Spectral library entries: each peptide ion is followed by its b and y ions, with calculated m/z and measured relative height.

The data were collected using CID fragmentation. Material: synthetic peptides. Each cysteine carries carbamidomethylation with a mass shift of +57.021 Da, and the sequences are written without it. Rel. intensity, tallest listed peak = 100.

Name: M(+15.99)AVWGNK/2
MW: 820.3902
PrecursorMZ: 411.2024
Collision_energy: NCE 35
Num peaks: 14
147.113 19 y1
219.080 30 b2
252.632 3 y4(2+)
261.156 8 y2
302.166 30 y5(2+)
318.148 99 b3
318.177 99 y3
337.685 3 y6(2+)
504.228 100 b4
504.257 100 y4
561.249 6 b5
603.325 49 y5
674.362 16 y6
675.292 26 b6

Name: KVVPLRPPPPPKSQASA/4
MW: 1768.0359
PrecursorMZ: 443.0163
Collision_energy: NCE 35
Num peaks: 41
177.087 31 y2
212.650 1 b4(2+)
228.171 3 b2
231.831 2 b6(3+)
248.124 3 y3
269.192 2 b5(2+)
296.532 31 b8(3+)
327.239 7 b3
328.883 100 b9(3+)
344.685 5 y7(2+)
347.242 16 b6(2+)
361.234 39 b10(3+)
376.183 5 y4
393.211 25 y8(2+)
393.585 25 b11(3+)
395.769 53 b7(2+)
411.563 3 y12(3+)
424.292 53 b4
444.295 15 b8(2+)
449.258 2 y13(3+)
463.215 4 y5
465.294 8 b13(3+)
481.609 11 y14(3+)
490.264 2 y10(2+)
492.821 100 b9(2+)
507.980 33 b14(3+)
537.376 7 b5
538.790 11 y11(2+)
541.348 53 b10(2+)
547.654 16 y16(3+)
589.874 10 b11(2+)
591.310 20 y6
673.383 3 y13(2+)
688.362 51 y7
693.477 1 b6
697.438 1 b13(2+)
761.467 1 b14(2+)
771.444 2 y15(2+)
785.415 5 y8
840.501 1 b16(2+)
882.468 1 y9

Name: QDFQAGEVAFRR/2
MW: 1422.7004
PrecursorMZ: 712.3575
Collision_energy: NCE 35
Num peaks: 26
244.093 1 b2
331.220 1 y2
389.222 1 y6(2+)
391.161 2 b3
417.733 1 y7(2+)
453.251 2 y8(2+)
478.288 1 y3
519.220 1 b4
549.326 2 y4
590.257 1 b5
590.815 100 y10(2+)
625.302 2 b11(2+)
647.278 1 b6
648.328 10 y11(2+)
648.394 10 y5
776.321 2 b7
777.437 1 y6
834.458 2 y7
875.389 1 b8
905.495 2 y8
946.427 1 b9
1033.554 1 y9
1093.495 1 b10
1180.622 1 y10
1249.596 4 b11
1295.649 1 y11

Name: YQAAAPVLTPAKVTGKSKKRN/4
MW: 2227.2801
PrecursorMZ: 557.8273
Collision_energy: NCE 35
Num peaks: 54
182.455 1 y4(3+)
209.132 1 y3(2+)
211.466 1 y5(3+)
254.164 2 y6(3+)
273.172 1 y7(3+)
273.180 1 y4(2+)
289.162 1 y2
292.129 100 b2
316.696 3 y5(2+)
363.166 24 b3
382.575 1 y10(3+)
406.254 2 y11(3+)
409.254 3 y7(2+)
417.257 5 y3
434.203 8 b4
438.605 19 y12(3+)
472.288 6 y13(3+)
505.241 12 b5
509.312 1 y9(2+)
509.982 7 y14(3+)
532.975 4 b16(3+)
545.352 11 y4
561.986 1 b17(3+)
573.359 3 y10(2+)
606.343 2 b12(2+)
608.878 7 y11(2+)
622.714 80 y18(3+)
632.384 6 y5
646.393 19 y19(3+)
657.404 33 y12(2+)
689.080 15 y20(3+)
699.416 25 b20(3+)
701.362 8 b7
706.401 5 b14(2+)
707.928 36 y13(2+)
760.479 1 y6
764.470 40 y14(2+)
798.959 2 b16(2+)
814.004 13 y15(2+)
814.446 13 b8
817.500 1 y7
842.475 1 b17(2+)
862.531 70 y16(2+)
898.049 4 y17(2+)
906.523 1 b18(2+)
915.493 1 b9
918.548 1 y8
933.568 2 y18(2+)
970.570 1 b19(2+)
1012.546 1 b10
1017.616 1 y9
1083.583 1 b11
1310.747 1 b13
1468.816 1 b15

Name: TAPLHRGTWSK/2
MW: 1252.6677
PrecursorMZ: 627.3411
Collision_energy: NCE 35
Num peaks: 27
234.145 1 y2
260.648 1 b5(2+)
270.145 1 b3
338.698 1 b6(2+)
367.209 1 b7(2+)
383.229 1 b4
417.733 1 b8(2+)
420.224 2 y3
436.230 4 y7(2+)
492.772 1 y8(2+)
510.772 1 b9(2+)
520.288 1 b5
521.272 1 y4
541.299 100 y9(2+)
554.288 4 b10(2+)
576.817 2 y10(2+)
578.293 3 y5
676.389 2 b6
733.410 1 b7
734.394 3 y6
834.458 2 b8
871.453 5 y7
984.537 2 y8
1020.537 3 b9
1081.590 5 y9
1107.569 1 b10
1152.627 1 y10

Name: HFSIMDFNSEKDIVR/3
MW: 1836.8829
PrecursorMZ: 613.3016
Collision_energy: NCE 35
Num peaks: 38
175.119 2 y1
243.129 4 b4(2+)
251.653 1 y4(2+)
274.187 3 y2
285.135 27 b2
315.700 5 y5(2+)
366.163 2 b6(2+)
372.167 5 b3
380.222 1 y6(2+)
387.271 15 y3
439.697 5 b7(2+)
480.759 7 y8(2+)
485.251 9 b4
502.298 15 y4
540.234 9 b9(2+)
554.293 53 y9(2+)
604.756 49 b10(2+)
616.291 1 b5
630.393 11 y5
668.803 4 b11(2+)
677.327 10 y11(2+)
726.317 11 b12(2+)
731.318 23 b6
733.869 8 y12(2+)
759.436 8 y6
777.385 100 y13(2+)
832.393 4 b14(2+)
846.468 10 y7
850.919 65 y14(2+)
878.387 5 b7
960.511 6 y8
992.429 4 b8
1079.462 7 b9
1107.579 2 y9
1208.504 2 b10
1222.606 1 y10
1336.599 1 b11
1353.647 1 y11